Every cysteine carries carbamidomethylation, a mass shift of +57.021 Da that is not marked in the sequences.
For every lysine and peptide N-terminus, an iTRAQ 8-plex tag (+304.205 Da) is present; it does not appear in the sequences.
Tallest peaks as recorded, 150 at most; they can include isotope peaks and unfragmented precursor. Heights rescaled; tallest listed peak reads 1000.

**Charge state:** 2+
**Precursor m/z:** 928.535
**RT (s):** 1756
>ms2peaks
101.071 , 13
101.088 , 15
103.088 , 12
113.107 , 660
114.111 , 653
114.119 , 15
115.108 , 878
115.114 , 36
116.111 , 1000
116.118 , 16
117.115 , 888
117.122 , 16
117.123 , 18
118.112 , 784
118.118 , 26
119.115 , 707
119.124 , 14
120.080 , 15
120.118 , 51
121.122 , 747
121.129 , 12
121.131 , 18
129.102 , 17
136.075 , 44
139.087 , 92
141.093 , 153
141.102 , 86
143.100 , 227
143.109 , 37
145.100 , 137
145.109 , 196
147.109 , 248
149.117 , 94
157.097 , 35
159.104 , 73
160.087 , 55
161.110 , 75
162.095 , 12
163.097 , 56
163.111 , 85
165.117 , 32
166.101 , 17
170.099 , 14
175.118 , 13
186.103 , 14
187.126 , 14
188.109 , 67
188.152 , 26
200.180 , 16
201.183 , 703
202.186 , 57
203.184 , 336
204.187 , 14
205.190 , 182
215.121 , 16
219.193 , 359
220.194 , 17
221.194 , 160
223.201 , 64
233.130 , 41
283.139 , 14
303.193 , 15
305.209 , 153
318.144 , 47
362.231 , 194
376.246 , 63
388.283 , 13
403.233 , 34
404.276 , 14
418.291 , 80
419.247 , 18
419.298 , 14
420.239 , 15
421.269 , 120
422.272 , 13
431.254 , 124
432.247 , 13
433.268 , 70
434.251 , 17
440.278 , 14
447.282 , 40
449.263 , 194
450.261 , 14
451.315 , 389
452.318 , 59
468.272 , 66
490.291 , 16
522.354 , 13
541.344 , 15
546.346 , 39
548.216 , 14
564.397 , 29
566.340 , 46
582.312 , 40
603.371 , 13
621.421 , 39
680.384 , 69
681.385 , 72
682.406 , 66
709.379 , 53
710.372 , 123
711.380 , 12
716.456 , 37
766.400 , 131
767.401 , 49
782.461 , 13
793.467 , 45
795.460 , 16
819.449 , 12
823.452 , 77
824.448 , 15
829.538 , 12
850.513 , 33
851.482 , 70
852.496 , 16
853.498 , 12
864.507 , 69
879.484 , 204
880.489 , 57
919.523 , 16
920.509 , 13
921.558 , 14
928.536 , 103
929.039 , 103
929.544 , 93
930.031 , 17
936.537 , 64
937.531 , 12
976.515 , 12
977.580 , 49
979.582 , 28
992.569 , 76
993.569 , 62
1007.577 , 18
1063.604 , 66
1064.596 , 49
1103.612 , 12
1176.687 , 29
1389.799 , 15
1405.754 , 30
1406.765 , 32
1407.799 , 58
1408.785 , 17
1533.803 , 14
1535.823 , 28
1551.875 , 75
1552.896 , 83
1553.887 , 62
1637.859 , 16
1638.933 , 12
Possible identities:
1) GSPYGIIALNDK (0.99)
Mods: only the fixed ones
Monoisotopic mass: 1855.0665 Da
Cleavages seen: 10 of 11
Source protein: Photosystem II assembly protein Ycf48 (ycf48, B3DF98)
Specificity: one end was not made by the enzyme
Stretches of unproven order: P3-Y4
Annotated peaks: {"451.315": "y_1", "566.340": "y_2", "680.384": "y_3", "793.467": "y_4", "864.507": "y_5", "977.580": "y_6", "1407.799": "y_10", "362.231": "b_1", "449.263": "b_2", "709.379": "b_4", "766.400": "b_5", "879.484": "b_6", "992.569": "b_7", "1063.604": "b_8", "1176.687": "b_9", "1405.754": "b_11", "1389.799": "y_10-H2O", "431.254": "b_2-H2O", "421.269": "a_2", "681.385": "a_4", "851.482": "a_6", "919.523": "precursor-H2O^2", "928.536": "precursor^2", "318.144": "int(PYG)", "136.075": "immonium Y", "305.209": "whole tag", "113.107": "tag reporter", "114.111": "tag reporter", "114.119": "tag reporter", "115.108": "tag reporter", "115.114": "tag reporter", "116.111": "tag reporter", "116.118": "tag reporter", "117.115": "tag reporter", "117.122": "tag reporter", "118.112": "tag reporter", "118.118": "tag reporter", "119.115": "tag reporter", "120.118": "tag reporter", "121.122": "tag reporter", "422.272": "a_2 iso1", "452.318": "y_1 iso1", "767.401": "b_5 iso1", "880.489": "b_6 iso1", "929.039": "precursor^2 iso1", "929.544": "precursor^2 iso2", "993.569": "b_7 iso1", "1406.765": "b_11 iso1"}

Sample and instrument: This sample is of Microcystis aeruginosa origin. Conditions of this sample: strain: FACHB-905; material: cells; medium: BG-11 with varied phosphorus; time: 7 days; mixed conditions: phosphorus 5.4 mg/L (2 replicates), 0.054 mg/L (3 replicates), 0 mg/L (3 replicates); fraction: SCX fraction 6. Proteins were digested with trypsin. Instrument: Q Exactive HF (fragmentation by HCD).